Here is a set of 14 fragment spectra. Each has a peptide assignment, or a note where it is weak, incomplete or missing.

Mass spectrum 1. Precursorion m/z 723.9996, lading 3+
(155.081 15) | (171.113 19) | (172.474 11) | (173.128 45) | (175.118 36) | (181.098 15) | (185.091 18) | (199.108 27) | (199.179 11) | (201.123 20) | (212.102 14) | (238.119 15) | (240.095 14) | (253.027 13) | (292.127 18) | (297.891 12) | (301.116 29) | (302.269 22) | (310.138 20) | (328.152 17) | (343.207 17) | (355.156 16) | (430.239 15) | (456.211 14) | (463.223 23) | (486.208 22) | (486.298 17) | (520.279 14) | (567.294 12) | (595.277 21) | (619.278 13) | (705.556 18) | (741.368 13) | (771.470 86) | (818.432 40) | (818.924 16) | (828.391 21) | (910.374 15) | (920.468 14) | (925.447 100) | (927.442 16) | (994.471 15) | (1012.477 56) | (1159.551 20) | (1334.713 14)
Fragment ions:
* 175.12 = y1 +R
* 343.21 = y3 +PA
* 430.24 = y4 +S
* 567.29 = y5 +H
* 741.37 = y7 +SS
* 828.39 = y8 +S
* 925.45 = y9 +P
* 463.22 = y9^2
* 1012.48 = y10 +S
* 1159.55 = y11 +F
* 199.11 = b2 +TP
* 328.15 = b3 +E
* 456.21 = b4 +Q
* 619.28 = b5 +Y
* 994.47 = y10-H2O
* 181.10 = b2-H2O
* 310.14 = b3-H2O
* 171.11 = a2
* 185.09 = internal-SP
* 292.13 = internal-QY
Possible peptides:
  TPEQYYQTFSPSSSHSPAR (confidence 99%)
Modifications: none
Error: +0.3 ppm
Cleavages seen: 13 of 18
Species: Homo sapiens
Neutral mass: 2168.977 Da

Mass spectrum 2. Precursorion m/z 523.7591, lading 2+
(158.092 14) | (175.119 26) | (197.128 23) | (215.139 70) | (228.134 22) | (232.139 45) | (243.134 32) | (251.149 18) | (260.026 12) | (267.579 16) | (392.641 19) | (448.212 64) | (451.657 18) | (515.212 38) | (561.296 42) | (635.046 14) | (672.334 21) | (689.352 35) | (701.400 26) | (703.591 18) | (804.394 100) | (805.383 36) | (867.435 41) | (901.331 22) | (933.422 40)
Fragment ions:
* 175.12 = y1 +R
* 232.14 = y2 +G
* 448.21 = y4 +SE
* 561.30 = y5 +L
* 689.35 = y6 +Q
* 933.42 = y8 +ED
* 243.13 = b2 +LE
* 158.09 = y1-NH3
* 672.33 = y6-NH3
* 215.14 = a2
Possible peptides:
  LEDQLSEGR (confidence 99%)
Modifications: none
Error: -0.3 ppm
Cleavages seen: 7 of 8
Species: Homo sapiens
Neutral mass: 1045.504 Da

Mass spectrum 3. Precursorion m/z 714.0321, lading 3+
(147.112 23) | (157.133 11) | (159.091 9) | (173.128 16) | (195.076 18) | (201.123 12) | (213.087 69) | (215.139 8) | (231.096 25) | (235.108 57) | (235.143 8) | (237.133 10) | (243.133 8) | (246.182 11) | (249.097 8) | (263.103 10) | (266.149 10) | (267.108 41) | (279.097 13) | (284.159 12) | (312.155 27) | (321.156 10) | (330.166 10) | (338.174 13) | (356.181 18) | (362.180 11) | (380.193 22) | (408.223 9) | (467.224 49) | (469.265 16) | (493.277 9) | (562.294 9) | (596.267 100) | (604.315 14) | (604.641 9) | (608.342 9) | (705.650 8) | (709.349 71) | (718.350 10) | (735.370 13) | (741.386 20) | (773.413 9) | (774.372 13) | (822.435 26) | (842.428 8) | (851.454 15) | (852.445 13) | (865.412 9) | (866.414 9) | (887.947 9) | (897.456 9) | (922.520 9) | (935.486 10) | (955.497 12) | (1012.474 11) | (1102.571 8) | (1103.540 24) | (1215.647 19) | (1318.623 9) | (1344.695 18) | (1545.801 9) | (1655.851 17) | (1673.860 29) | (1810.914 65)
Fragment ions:
* 147.11 = y1 +K
* 408.22 = y3 +FN
* 608.34 = y5 +LS
* 362.18 = y6^2 +D
* 822.44 = y7 +V
* 562.29 = y10^2 +VSD
* 709.35 = b12^2
Possible peptides:
  RMVELKEMVSDVDLSFNK (confidence 90%)
Modifications: none
Error: +1.9 ppm
Cleavages seen: 6 of 17
Species: Homo sapiens
Neutral mass: 2139.074 Da

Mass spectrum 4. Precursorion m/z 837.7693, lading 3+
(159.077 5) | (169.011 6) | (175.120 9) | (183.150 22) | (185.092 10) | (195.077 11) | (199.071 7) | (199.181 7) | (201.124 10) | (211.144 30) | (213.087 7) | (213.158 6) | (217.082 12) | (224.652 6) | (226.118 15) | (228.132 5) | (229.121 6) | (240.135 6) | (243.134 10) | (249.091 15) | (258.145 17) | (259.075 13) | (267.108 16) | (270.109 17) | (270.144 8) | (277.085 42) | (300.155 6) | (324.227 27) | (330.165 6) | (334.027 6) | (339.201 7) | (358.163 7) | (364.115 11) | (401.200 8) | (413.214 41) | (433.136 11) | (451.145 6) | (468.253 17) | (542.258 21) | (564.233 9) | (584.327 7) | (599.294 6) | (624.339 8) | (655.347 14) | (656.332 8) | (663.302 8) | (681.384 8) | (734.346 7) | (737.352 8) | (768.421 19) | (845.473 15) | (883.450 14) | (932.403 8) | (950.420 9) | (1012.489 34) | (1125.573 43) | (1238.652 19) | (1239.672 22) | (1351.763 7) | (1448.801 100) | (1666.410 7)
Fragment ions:
* 413.21 = y3 +HEK
* 542.26 = y4 +E
* 655.35 = y5 +L
* 768.42 = y6 +L
* 883.45 = y7 +D
* 1012.49 = y8 +E
* 1125.57 = y9 +I
* 1238.65 = y10 +L
* 1351.76 = y11 +L
* 1448.80 = y12 +P
* 277.09 = b2 +M[Oxidation]E
* 364.12 = b3 +S
* 451.15 = b4 +S
* 564.23 = b5 +L
* 663.30 = b6 +V
* 734.35 = b7 +A
* 950.42 = b9 +SE
* 258.15 = y2-H2O
* 213.09 = b2-CH4SO
* 259.08 = b2-H2O
* 433.14 = b4-H2O
* 932.40 = b9-H2O
* 249.09 = a2
* 159.08 = internal-AS
* 183.15 = internal-LP-CO
* 199.07 = internal-ES-H2O
* 201.12 = internal-SL
* 211.14 = internal-LP
* 213.16 = internal-LV
* 217.08 = internal-ES
* 243.13 = internal-EL
* 267.11 = internal-EH
* 324.23 = internal-LPL
* 330.17 = internal-SEL
* 358.16 = internal-IED
* 401.20 = internal-ASEL
* 681.38 = internal-PLLIED
Possible peptides:
  M[Oxidation]ESSLVASELPLLIEDLLEHEK (confidence 99%)
Modifications: oxidation on M1
Error: +1.4 ppm
Cleavages seen: 17 of 21
Species: Homo sapiens
Neutral mass: 2510.286 Da

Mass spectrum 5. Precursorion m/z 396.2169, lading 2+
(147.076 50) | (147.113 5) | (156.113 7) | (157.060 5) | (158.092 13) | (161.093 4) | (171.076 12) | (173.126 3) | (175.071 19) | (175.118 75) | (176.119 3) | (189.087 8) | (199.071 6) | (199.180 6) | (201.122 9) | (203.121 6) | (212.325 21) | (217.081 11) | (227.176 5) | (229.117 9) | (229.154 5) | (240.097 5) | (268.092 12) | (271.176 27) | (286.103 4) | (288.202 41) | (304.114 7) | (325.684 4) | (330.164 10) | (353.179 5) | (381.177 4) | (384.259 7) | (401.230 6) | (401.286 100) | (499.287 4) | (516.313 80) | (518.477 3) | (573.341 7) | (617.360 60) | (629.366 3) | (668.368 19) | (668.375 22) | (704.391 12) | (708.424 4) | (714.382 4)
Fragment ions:
* 175.12 = y1 +R
* 288.20 = y2 +L
* 401.29 = y3 +I
* 516.31 = y4 +D
* 617.36 = y5 +T
* 704.39 = y6 +S
* 175.07 = b2 +SS
* 158.09 = y1-NH3
* 271.18 = y2-NH3
* 384.26 = y3-NH3
* 499.29 = y4-NH3
* 157.06 = b2-H2O
* 147.08 = a2
* 161.09 = internal-ST-CO
* 171.08 = internal-ST-H2O
* 189.09 = internal-ST
* 199.07 = internal-TD-H2O
* 199.18 = internal-IL-CO
* 201.12 = internal-DI-CO
* 217.08 = internal-TD
* 227.18 = internal-IL
* 229.12 = internal-DI
* 286.10 = internal-STD-H2O
* 304.11 = internal-STD
* 330.16 = internal-TDI
Possible peptides:
  SSTDILR (confidence 99%)
Modifications: none
Error: +1.0 ppm
Cleavages seen: 6 of 6
Species: Homo sapiens
Neutral mass: 790.419 Da

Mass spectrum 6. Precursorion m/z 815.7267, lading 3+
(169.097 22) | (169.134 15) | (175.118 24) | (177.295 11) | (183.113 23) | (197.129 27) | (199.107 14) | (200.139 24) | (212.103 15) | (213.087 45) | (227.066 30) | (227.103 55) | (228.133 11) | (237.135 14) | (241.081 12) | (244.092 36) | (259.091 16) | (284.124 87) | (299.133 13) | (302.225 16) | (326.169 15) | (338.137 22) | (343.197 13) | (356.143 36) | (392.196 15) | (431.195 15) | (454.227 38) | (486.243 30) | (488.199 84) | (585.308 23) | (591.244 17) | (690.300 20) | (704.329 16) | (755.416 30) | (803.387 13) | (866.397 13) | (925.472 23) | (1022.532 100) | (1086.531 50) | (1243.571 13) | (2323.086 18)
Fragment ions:
* 175.12 = y1 +R
* 486.24 = y4 +SSH
* 585.31 = y5 +V
* 755.42 = y7 +GL
* 1086.53 = y10 +PSM[Oxidation]
* 704.33 = b6
* 803.39 = b7 +V
* 1022.53 = y10-CH4SO
* 1243.57 = b12-NH3
Possible peptides:
  IPNSYEVSSAPDVPSM[Oxidation]GLVSSHR (confidence 90%)
Modifications: oxidation on M16
Error: -2.4 ppm
Cleavages seen: 7 of 22
Species: Homo sapiens
Neutral mass: 2444.158 Da

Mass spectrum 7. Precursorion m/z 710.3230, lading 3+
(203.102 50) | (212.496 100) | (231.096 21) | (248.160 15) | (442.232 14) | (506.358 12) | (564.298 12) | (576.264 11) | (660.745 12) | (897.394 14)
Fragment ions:
* 248.16 = y2 +TK
* 564.30 = y5 +TNT
* 897.39 = y8 +DSM
* 231.10 = b2 +TE
* 442.23 = b8-H2O^2
* 203.10 = a2
Possible peptides:
  TEEGLKDKEDSDSMTNTTK (confidence 60%)
  another sequence or form (confidence 40%)
Neutral mass: 2127.947 Da

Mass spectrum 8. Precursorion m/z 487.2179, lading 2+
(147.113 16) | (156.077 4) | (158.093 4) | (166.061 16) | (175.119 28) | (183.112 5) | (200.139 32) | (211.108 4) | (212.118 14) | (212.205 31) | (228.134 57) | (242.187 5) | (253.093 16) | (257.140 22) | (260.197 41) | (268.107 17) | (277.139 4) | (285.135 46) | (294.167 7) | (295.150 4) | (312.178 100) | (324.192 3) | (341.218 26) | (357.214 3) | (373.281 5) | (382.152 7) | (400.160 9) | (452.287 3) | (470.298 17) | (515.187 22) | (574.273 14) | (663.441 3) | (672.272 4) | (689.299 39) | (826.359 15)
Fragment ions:
* 175.12 = y1 +R
* 312.18 = y2 +H
* 574.27 = y4 +FD
* 689.30 = y5 +D
* 826.36 = y6 +H
* 285.14 = b2 +FH
* 400.16 = b3 +D
* 158.09 = y1-NH3
* 294.17 = y2-H2O
* 295.15 = y2-NH3
* 672.27 = y5-NH3
* 382.15 = b3-H2O
* 257.14 = a2
* 253.09 = internal-HD
* 515.19 = internal-HDFD
Possible peptides:
  FHDFDHR (confidence 99%)
Modifications: none
Error: +1.1 ppm
Cleavages seen: 5 of 6
Neutral mass: 972.421 Da

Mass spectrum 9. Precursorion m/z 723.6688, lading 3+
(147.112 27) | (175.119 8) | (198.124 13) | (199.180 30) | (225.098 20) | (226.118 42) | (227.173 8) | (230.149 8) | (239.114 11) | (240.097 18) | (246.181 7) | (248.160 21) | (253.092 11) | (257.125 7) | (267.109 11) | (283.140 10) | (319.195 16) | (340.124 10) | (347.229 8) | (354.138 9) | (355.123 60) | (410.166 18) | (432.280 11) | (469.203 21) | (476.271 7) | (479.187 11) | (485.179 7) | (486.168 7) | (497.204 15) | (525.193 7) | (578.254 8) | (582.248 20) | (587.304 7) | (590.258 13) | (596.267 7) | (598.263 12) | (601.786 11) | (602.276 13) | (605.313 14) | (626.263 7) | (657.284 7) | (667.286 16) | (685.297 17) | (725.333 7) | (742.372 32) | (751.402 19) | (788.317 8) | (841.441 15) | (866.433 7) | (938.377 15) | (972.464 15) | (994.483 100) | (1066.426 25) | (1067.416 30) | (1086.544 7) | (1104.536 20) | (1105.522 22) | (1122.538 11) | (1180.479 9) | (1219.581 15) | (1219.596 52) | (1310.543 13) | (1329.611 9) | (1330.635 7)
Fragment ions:
* 147.11 = y1 +K
* 246.18 = y2 +V
* 347.23 = y3 +T
* 476.27 = y4 +E
* 605.31 = y5 +E
* 742.37 = y6 +H
* 841.44 = y7 +V
* 257.13 = b2 +QQ
* 587.30 = y5-H2O
* 239.11 = b2-H2O
* 240.10 = b2-NH3
* 354.14 = b3-H2O
* 355.12 = b3-NH3
* 485.18 = b4-H2O
* 486.17 = b4-NH3
* 598.26 = b5-H2O
* 685.30 = b6-H2O
* 1066.43 = b9-H2O
* 1067.42 = b9-NH3
* 590.26 = b10-H2O^2
* 1310.54 = b11-H2O
* 225.10 = internal-SH
* 253.09 = internal-HD
* 267.11 = internal-HE
* 340.12 = internal-SHD
Possible peptides:
  QQDMISHDELMVHEETVK (confidence 99%)
Modifications: none
Error: -1.5 ppm
Cleavages seen: 8 of 17
Species: Homo sapiens
Neutral mass: 2167.985 Da

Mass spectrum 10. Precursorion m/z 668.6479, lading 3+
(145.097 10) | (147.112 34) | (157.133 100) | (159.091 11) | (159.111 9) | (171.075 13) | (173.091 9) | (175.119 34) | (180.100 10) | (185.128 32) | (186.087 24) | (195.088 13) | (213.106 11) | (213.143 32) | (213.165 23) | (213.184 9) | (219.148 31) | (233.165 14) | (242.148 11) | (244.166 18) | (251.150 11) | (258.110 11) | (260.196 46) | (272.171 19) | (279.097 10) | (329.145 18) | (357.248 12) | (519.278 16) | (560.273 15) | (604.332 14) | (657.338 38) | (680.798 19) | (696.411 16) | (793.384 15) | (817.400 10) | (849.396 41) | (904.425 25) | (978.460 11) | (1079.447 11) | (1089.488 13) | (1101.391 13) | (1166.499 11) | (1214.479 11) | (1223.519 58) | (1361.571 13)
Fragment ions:
* 147.11 = y1 +K
* 260.20 = y2 +L
* 519.28 = y5 +SGD
* 849.40 = y9
* 1166.50 = y12 +GEM
* 1223.52 = y13 +G
* 680.80 = y14^2 +H
* 185.13 = b2 +AL
* 157.13 = a2
Possible peptides:
  ALTSSALHGGEMGGSESGDLK (confidence 90%)
Modifications: none
Error: -2.3 ppm
Cleavages seen: 8 of 20
Species: Homo sapiens
Neutral mass: 2002.922 Da

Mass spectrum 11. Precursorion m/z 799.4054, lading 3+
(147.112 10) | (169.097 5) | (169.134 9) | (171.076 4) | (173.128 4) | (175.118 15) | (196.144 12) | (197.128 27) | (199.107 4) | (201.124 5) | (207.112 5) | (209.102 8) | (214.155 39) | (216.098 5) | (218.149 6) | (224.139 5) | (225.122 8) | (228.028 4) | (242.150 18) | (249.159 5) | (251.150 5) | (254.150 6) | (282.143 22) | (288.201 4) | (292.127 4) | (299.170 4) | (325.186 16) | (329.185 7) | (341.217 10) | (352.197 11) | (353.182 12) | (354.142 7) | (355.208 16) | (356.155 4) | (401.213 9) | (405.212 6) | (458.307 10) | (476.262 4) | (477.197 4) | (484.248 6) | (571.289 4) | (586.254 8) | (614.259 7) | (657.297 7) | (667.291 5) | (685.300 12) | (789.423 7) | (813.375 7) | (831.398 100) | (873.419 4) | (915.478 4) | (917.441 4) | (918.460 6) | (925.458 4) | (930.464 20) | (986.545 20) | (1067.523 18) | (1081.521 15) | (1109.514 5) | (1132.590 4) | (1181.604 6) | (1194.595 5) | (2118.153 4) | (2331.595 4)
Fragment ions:
* 147.11 = y1 +K
* 218.15 = y2 +A
* 355.21 = y3 +H
* 484.25 = y4 +E
* 831.40 = y7 +PYS
* 930.46 = y8 +V
* 1067.52 = y9 +H
* 242.15 = b2 +QI
* 299.17 = b3 +G
* 201.12 = y2-NH3
* 224.14 = b2-H2O
* 225.12 = b2-NH3
* 282.14 = b3-NH3
* 352.20 = b4-H2O
* 353.18 = b4-NH3
* 1081.52 = b20-NH3^2
* 214.16 = a2
* 169.13 = internal-VP-CO
* 197.13 = internal-VP
* 209.10 = internal-HA
* 216.10 = internal-SQ
* 251.15 = internal-LH
* 341.22 = internal-VQL
* 354.14 = internal-SEH
* 477.20 = internal-PYSE
* 614.26 = internal-PYSEH
Possible peptides:
  QIGAISQGM[Oxidation]SVQLHVPYSEHAK (confidence 90%)
Modifications: oxidation on M9
Error: -0.4 ppm
Cleavages seen: 9 of 21
Species: Homo sapiens
Neutral mass: 2395.194 Da

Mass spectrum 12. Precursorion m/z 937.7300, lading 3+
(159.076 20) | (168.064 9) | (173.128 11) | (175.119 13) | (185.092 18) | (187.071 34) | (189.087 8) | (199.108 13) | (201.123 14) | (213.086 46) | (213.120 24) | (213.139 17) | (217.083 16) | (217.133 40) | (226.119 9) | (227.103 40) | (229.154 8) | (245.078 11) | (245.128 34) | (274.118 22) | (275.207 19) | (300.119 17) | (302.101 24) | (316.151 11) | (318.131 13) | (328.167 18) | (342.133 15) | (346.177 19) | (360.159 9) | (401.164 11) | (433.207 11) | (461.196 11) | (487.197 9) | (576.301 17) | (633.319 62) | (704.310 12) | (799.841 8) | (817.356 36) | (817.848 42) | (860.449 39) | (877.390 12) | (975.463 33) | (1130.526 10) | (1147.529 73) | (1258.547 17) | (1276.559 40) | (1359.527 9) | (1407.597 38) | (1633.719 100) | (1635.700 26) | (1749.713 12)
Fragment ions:
* 275.21 = y2 +KK
* 576.30 = y5 +GED
* 633.32 = y6 +G
* 860.45 = y8 +NL
* 975.46 = y9 +D
* 1147.53 = y11 +GD
* 1276.56 = y12 +E
* 1407.60 = y13 +M
* 704.31 = y13^2
* 1633.72 = y15 +PE
* 817.36 = y15^2
* 187.07 = b2 +GE
* 302.10 = b3 +D
* 1258.55 = y12-H2O
* 159.08 = a2
* 173.13 = internal-TV-CO
* 185.09 = internal-DP-CO
* 189.09 = internal-TS
* 199.11 = internal-PE-CO
* 201.12 = internal-TV
* 213.09 = internal-DP
* 217.08 = internal-SE
* 217.13 = internal-PF-CO
* 227.10 = internal-PE
* 245.08 = internal-ED
* 245.13 = internal-PF
* 300.12 = internal-TSE-H2O
* 316.15 = internal-TVD
* 318.13 = internal-TSE
* 328.17 = internal-PFT-H2O
* 342.13 = internal-EDP
* 346.18 = internal-PFT
* 360.16 = internal-DPF
* 433.21 = internal-PFTS
Possible peptides:
  GEDPFTSETVDPEMEGDDNLGGEDKK (confidence 90%)
Modifications: none
Error: -1.1 ppm
Cleavages seen: 11 of 25
Species: Homo sapiens
Neutral mass: 2810.168 Da

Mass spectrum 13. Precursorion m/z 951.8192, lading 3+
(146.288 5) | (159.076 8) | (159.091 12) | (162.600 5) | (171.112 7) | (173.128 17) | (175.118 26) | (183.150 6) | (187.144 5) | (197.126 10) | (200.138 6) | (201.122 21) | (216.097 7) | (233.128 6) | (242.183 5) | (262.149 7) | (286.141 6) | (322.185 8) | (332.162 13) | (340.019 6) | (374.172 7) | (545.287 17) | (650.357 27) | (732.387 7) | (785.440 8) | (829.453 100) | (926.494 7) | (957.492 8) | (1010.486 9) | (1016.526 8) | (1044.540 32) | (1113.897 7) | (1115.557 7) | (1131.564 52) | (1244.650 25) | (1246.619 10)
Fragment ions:
* 175.12 = y1 +R
* 732.39 = y6
* 829.45 = y7 +P
* 957.49 = y8 +Q
* 1044.54 = y9 +S
* 1131.56 = y10 +S
* 1244.65 = y11 +L
* 201.12 = b2 +SL
* 332.16 = b3 +M
* 1010.49 = y18-NH3^2
* 173.13 = a2
* 216.10 = internal-SQ
* 242.18 = internal-LK
* 286.14 = internal-VEG
* 374.17 = internal-PFE
Possible peptides:
  SLMLKPFESQVEGYLSSQPTQNTIR (confidence 90%)
Modifications: none
Error: -0.7 ppm
Cleavages seen: 9 of 24
Species: Homo sapiens
Neutral mass: 2852.436 Da

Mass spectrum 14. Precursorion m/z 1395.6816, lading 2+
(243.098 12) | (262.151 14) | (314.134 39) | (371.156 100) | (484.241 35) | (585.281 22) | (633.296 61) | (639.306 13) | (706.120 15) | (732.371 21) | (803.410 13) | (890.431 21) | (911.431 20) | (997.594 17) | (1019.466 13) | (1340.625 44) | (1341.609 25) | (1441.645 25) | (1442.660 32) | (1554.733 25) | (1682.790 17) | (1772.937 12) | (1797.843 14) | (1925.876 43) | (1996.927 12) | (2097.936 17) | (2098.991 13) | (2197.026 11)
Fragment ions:
* 262.15 = y2 +SR
* 911.43 = b8
* 1441.65 = b12
* 1554.73 = b13 +L
* 1442.66 = b12 isotope
Possible peptides:
  LQSGTHC[+71.0371]LWTDQLLQGSEKGFQSR (confidence 60%)
  another sequence or form (confidence 40%)
Neutral mass: 2789.349 Da

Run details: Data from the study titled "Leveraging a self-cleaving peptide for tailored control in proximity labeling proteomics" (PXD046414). Organism(s): Homo sapiens. Peptides were generated by digestion with trypsin. Spectra from Q Exactive HF. Charge deconvolution was applied to those fragments whose charge was readable.